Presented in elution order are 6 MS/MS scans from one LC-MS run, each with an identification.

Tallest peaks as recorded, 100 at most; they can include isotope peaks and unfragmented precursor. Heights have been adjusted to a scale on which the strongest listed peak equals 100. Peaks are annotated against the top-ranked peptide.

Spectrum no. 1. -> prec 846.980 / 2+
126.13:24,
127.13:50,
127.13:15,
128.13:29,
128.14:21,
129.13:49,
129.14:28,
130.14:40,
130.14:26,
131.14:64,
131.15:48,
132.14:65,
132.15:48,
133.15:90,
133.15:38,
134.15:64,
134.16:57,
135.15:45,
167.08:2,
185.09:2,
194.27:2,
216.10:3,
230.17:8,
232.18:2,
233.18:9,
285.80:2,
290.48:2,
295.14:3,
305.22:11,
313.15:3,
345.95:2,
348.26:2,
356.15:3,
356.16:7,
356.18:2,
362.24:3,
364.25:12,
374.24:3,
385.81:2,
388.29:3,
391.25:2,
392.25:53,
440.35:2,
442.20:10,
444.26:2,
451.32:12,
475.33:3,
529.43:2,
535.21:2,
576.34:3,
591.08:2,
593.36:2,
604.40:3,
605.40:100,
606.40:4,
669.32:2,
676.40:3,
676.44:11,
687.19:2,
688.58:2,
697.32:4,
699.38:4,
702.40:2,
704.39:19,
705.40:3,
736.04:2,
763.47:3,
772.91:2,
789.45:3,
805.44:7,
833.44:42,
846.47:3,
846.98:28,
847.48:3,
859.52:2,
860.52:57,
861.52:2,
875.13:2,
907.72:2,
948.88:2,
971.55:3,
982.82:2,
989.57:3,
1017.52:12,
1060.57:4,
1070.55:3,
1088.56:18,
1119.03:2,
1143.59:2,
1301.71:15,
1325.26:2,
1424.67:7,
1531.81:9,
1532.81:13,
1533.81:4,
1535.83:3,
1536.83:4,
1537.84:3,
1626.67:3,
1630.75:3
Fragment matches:
451.32  y1 +K[TMTpro]
605.40  y3 +PG
676.44  y4 +A
763.47  y5 +S
860.52  y6 +P
989.57  y7 +E
1301.71  y10 +PSQ
392.25  b1 +[TMTpro]-S
576.34  b3 +PS
704.39  b4 +Q
833.44  b5 +E
1017.52  b7 +PS
1088.56  b8 +A
971.55  y7-H2O
1070.55  b8-H2O
364.25  a1
676.40  a4
805.44  a5
1060.57  a8
846.98  parent++
167.08  internal PS-H2O
185.09  internal PS
216.10  internal SQ
295.14  internal PSQ-H2O
313.15  internal PSQ
442.20  internal PSQE
305.22  tag ion
126.13  tag reporter
127.13  tag reporter
127.13  tag reporter
128.13  tag reporter
128.14  tag reporter
129.13  tag reporter
129.14  tag reporter
130.14  tag reporter
130.14  tag reporter
131.14  tag reporter
131.15  tag reporter
132.14  tag reporter
132.15  tag reporter
133.15  tag reporter
133.15  tag reporter
134.15  tag reporter
134.16  tag reporter
135.15  tag reporter
606.40  y3 13C
705.40  b4 13C
847.48  parent++ 13C
861.52  y6 13C
Candidate sequences: {"[TMTpro]-SPSQEPSAPGK[TMTpro]": 0.99}
Bonds covered: 8 of 10
Protein: Eukaryotic translation initiation factor 3 subunit B (Eif3b, Q8JZQ9)
Taxon: Mus musculus
Observed mass: 1691.945 Da

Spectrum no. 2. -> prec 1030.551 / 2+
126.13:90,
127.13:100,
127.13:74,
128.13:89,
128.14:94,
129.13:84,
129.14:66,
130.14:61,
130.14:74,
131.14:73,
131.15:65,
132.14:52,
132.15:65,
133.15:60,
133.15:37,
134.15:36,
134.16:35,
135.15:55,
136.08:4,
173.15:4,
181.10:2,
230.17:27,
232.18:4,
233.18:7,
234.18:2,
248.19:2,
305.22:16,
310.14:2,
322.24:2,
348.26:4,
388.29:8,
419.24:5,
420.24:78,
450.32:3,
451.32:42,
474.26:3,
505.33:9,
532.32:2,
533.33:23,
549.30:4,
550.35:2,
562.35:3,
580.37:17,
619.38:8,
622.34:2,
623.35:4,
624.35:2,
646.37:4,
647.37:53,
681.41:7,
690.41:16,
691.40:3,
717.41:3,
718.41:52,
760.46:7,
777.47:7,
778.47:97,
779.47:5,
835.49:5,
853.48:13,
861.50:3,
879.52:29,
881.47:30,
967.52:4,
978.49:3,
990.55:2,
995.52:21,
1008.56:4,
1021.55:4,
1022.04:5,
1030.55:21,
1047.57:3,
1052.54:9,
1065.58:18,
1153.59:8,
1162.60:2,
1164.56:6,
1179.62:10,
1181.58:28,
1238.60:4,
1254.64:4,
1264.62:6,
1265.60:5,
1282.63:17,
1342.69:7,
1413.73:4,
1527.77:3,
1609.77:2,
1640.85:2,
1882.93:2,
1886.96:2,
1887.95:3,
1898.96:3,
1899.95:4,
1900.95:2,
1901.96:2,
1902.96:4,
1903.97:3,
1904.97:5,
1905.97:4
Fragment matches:
451.32  y1 +K[TMTpro]
580.37  y2 +E
681.41  y3 +T
778.47  y4 +P
879.52  y5 +T
1008.56  y6 +E
1065.58  y7 +G
1179.62  y8 +N
1342.69  y9 +Y
1413.73  y10 +A
1527.77  y11 +N
1640.85  y12 +I
420.24  b1 +[TMTpro]-D
533.33  b2 +I
647.37  b3 +N
718.41  b4 +A
881.47  b5 +Y
995.52  b6 +N
1052.54  b7 +G
1181.58  b8 +E
1282.63  b9 +T
1609.77  b12 +PTE
562.35  y2-H2O
760.46  y4-H2O
861.50  y5-H2O
990.55  y6-H2O
1047.57  y7-H2O
1162.60  y8-NH3
978.49  b6-NH3
1164.56  b8-NH3
1264.62  b9-H2O
1265.60  b9-NH3
505.33  a2
619.38  a3
690.41  a4
853.48  a5
967.52  a6
1153.59  a8
1254.64  a9
1021.55  parent-H2O++
1030.55  parent++
136.08  immonium Y
305.22  tag ion
126.13  tag reporter
127.13  tag reporter
127.13  tag reporter
128.13  tag reporter
128.14  tag reporter
129.13  tag reporter
129.14  tag reporter
130.14  tag reporter
130.14  tag reporter
131.14  tag reporter
131.15  tag reporter
132.14  tag reporter
132.15  tag reporter
133.15  tag reporter
133.15  tag reporter
134.15  tag reporter
134.16  tag reporter
135.15  tag reporter
779.47  y4 13C
Candidate sequences: {"[TMTpro]-DINAYNGETPTEK[TMTpro]": 0.99}
Bonds covered: 12 of 12
Protein: Peroxiredoxin-6 (Prdx6, O08709)
Taxon: Mus musculus
Observed mass: 2059.087 Da

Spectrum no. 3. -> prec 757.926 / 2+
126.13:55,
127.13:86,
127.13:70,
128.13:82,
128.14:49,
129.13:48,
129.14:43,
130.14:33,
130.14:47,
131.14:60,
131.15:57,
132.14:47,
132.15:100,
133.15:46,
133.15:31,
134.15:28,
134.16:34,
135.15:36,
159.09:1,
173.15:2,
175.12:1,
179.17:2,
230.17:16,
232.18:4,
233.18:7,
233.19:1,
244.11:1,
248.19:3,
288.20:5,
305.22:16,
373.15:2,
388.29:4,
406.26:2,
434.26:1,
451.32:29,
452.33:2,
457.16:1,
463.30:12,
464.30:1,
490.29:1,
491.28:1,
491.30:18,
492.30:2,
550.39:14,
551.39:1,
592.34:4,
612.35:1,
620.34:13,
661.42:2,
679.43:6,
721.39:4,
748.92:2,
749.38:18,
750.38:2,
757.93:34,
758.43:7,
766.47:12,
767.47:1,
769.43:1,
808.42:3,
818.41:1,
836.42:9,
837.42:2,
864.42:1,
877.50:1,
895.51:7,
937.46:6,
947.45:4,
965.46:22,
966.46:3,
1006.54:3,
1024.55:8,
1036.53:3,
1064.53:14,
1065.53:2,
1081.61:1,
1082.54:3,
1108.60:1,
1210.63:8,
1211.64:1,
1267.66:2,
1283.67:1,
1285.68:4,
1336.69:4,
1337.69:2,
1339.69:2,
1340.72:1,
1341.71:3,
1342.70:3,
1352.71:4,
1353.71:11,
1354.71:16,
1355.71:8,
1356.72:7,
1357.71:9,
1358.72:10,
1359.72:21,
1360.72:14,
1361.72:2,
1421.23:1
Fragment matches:
451.32  y1 +K[TMTpro]
550.39  y2 +V
679.43  y3 +E
766.47  y4 +S
895.51  y5 +E
1024.55  y6 +E
491.30  b1 +[TMTpro]-W
620.34  b2 +E
749.38  b3 +E
836.42  b4 +S
965.46  b5 +E
1064.53  b6 +V
661.42  y3-H2O
877.50  y5-H2O
1006.54  y6-H2O
818.41  b4-H2O
947.45  b5-H2O
463.30  a1
592.34  a2
721.39  a3
808.42  a4
937.46  a5
1036.53  a6
748.92  parent-H2O++
757.93  parent++
159.09  immonium W
305.22  tag ion
126.13  tag reporter
127.13  tag reporter
127.13  tag reporter
128.13  tag reporter
128.14  tag reporter
129.13  tag reporter
129.14  tag reporter
130.14  tag reporter
130.14  tag reporter
131.14  tag reporter
131.15  tag reporter
132.14  tag reporter
132.15  tag reporter
133.15  tag reporter
133.15  tag reporter
134.15  tag reporter
134.16  tag reporter
135.15  tag reporter
452.33  y1 13C
464.30  a1 13C
492.30  b1 13C
551.39  y2 13C
750.38  b3 13C
758.43  parent++ 13C
767.47  y4 13C
837.42  b4 13C
966.46  b5 13C
1065.53  b6 13C
Candidate sequences: {"[TMTpro]-WEESEVK[TMTpro]": 0.99}
Bonds covered: 6 of 6
Protein: AHNAK nucleoprotein (Ahnak, E9Q616)
Taxon: Mus musculus
Observed mass: 1513.837 Da

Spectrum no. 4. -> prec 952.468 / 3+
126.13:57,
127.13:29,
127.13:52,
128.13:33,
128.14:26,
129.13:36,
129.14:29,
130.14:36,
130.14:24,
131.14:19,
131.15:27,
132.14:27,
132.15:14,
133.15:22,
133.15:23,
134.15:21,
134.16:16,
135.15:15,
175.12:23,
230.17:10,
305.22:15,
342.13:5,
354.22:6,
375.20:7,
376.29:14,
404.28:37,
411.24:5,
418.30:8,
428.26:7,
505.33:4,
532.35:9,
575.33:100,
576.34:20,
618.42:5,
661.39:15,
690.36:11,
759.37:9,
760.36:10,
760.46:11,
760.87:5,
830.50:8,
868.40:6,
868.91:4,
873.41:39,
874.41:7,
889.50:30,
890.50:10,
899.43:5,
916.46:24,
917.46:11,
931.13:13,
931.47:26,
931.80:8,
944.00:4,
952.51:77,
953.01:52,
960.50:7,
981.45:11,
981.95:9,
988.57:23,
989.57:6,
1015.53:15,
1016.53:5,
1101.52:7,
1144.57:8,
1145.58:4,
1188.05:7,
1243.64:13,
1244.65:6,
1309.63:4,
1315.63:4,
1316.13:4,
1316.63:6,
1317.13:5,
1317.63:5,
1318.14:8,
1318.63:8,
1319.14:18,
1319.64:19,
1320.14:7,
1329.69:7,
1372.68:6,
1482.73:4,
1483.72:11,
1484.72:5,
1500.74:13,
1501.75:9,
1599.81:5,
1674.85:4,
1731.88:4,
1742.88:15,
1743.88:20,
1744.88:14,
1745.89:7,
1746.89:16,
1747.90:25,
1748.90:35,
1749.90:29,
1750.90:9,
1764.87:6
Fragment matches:
175.12  y1 +R
375.20  y3 +AE
759.37  y7
873.41  y8 +N
1101.52  y10 +ID
760.36  y13++ +FRD
868.40  y15++ +SE
981.45  y17++ +PE
418.30  b1 +[TMTpro]-L
505.33  b2 +S
618.42  b3 +L
830.50  b5-CH4SO
931.13  parent-CH4SO+++
305.22  tag ion
126.13  tag reporter
127.13  tag reporter
127.13  tag reporter
128.13  tag reporter
128.14  tag reporter
129.13  tag reporter
129.14  tag reporter
130.14  tag reporter
130.14  tag reporter
131.14  tag reporter
131.15  tag reporter
132.14  tag reporter
132.15  tag reporter
133.15  tag reporter
133.15  tag reporter
134.15  tag reporter
134.16  tag reporter
135.15  tag reporter
760.87  y13++ 13C
868.91  y15++ 13C
874.41  y8 13C
931.47  parent-CH4SO+++ 13C
931.80  parent-CH4SO+++ 13C2
981.95  y17++ 13C
Candidate sequences: {"[TMTpro]-LSLM[Oxidation]EPESEFRDIDNPSAEAER": 0.99}
Bonds covered: 11 of 21
Protein: Perilipin-1 (Plin1, Q8CGN5)
Taxon: Mus musculus
Observed mass: 2854.382 Da
Likely interfering peptide: [TMTpro]-VQEVEVPEDFGPVR [z=2] - y4 428.26, b2 532.35, y5 575.33, b3 661.39, y6 690.36, b4 760.46, b5 889.50, y8 916.46, b6 988.57, y9 1015.53, y10 1144.57, y11 1243.64, b9 1329.69, y12 1372.68, y13 1500.74

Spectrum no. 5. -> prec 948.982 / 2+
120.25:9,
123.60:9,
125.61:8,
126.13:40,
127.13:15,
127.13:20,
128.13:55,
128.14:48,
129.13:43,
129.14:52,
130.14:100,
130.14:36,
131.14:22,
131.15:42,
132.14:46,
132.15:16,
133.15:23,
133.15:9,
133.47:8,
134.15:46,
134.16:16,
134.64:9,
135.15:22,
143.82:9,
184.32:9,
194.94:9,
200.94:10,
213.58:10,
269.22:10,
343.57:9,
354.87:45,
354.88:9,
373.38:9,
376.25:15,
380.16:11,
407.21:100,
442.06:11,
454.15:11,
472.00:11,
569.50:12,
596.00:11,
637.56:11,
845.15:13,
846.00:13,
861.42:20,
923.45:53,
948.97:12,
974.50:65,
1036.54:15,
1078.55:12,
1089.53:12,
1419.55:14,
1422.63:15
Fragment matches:
407.21  y3 +TRM
861.42  y7
974.50  y8 +I
1089.53  y9 +D
1422.63  y12 +SMD
376.25  b1 +[TMTpro]-A
923.45  b6
1036.54  b7 +I
126.13  tag reporter
127.13  tag reporter
127.13  tag reporter
128.13  tag reporter
128.14  tag reporter
129.13  tag reporter
129.14  tag reporter
130.14  tag reporter
130.14  tag reporter
131.14  tag reporter
131.15  tag reporter
132.14  tag reporter
132.15  tag reporter
133.15  tag reporter
133.15  tag reporter
134.15  tag reporter
134.16  tag reporter
135.15  tag reporter
Candidate sequences: {"[TMTpro]-AVSMDDIPIEDTRM": 0.90}
Bonds covered: 6 of 13
Protein: CapZ-interacting protein (Rcsd1, Q3UZA1)
Taxon: Mus musculus
Observed mass: 1895.949 Da

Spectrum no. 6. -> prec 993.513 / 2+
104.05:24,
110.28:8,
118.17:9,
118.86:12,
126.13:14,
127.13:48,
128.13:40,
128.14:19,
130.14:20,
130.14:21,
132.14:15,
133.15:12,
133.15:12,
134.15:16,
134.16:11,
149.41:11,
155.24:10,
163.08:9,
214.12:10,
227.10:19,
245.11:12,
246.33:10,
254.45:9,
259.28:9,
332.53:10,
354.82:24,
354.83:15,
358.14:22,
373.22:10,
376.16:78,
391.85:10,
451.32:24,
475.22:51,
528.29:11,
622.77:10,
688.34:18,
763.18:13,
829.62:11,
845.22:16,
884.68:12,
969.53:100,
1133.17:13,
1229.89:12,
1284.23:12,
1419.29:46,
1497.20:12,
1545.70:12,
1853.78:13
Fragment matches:
451.32  y1 +K[TMTpro]
969.53  y5
245.11  b2 +[Acetyl]-TT
376.16  b3 +M
475.22  b4 +V
688.34  b6 +NV
227.10  b2-H2O
358.14  b3-H2O
214.12  internal VN
104.05  immonium M
126.13  tag reporter
127.13  tag reporter
128.13  tag reporter
128.14  tag reporter
130.14  tag reporter
130.14  tag reporter
132.14  tag reporter
133.15  tag reporter
133.15  tag reporter
134.15  tag reporter
134.16  tag reporter
Candidate sequences: {"[Acetyl]-TTMVNVDTLPEYEK[TMTpro]": 0.90}
Bonds covered: 6 of 13
Protein: 1-phosphatidylinositol 4,5-bisphosphate phosphodiesterase gamma-2 (Plcg2, Q8CIH5)
Taxon: Mus musculus
Observed mass: 1985.011 Da

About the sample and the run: The sample analysed here came from Mus musculus. Tissue fractions run on short SDS gels, in-gel trypsin digestion, 18-plex TMT labeling, pooling, basic pH reverse phase fractionation; nano C18 90 min gradient, Q Exactive HF data-dependent HCD MS/MS. Experimental condition: run type: fraction series; material: white adipose tissue; fraction: basic pH reverse phase fraction 19. enzyme=trypsin. The measurements used Q Exactive HF as the mass spectrometer and HCD for fragmentation.